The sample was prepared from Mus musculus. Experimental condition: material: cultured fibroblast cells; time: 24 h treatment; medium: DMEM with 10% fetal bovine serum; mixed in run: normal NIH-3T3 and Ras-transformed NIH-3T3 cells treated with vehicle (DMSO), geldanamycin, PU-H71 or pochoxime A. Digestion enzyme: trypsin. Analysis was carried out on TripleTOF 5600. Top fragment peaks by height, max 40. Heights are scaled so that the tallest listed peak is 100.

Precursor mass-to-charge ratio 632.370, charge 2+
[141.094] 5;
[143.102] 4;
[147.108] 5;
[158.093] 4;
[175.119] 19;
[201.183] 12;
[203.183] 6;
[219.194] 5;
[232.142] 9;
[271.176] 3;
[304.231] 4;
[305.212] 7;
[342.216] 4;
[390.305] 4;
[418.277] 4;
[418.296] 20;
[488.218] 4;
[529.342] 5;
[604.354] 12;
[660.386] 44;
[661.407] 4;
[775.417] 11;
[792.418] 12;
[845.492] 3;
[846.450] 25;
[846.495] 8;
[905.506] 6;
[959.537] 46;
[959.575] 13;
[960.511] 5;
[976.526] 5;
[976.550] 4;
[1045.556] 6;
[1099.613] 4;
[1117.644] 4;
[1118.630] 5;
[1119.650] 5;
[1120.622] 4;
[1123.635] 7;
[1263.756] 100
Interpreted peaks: 158.09 -> y1-NH3; 175.12 -> y1; 271.18 -> y2-NH3; 305.21 -> cleaved tag; 342.22 -> y3-NH3; 390.31 -> a1; 418.30 -> b1; 529.34 -> y5; 604.35 -> b3; 660.39 -> y6; 775.42 -> y7; 792.42 -> b5; 846.45 -> y8; 905.51 -> b6; 976.55 -> b7
Match: (+304.21)-LADMGIAIR
Probability correct: 0.99
PTMs: an iTRAQ 8-plex tag on the N-terminus
Share of listed intensity explained: 39%
Bond coverage: 8 of 8
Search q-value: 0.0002
From protein: RNA-splicing ligase RtcB homolog (Rtcb, Q99LF4)
Protein's organism: Mus musculus
Residues whose order the peaks leave open: none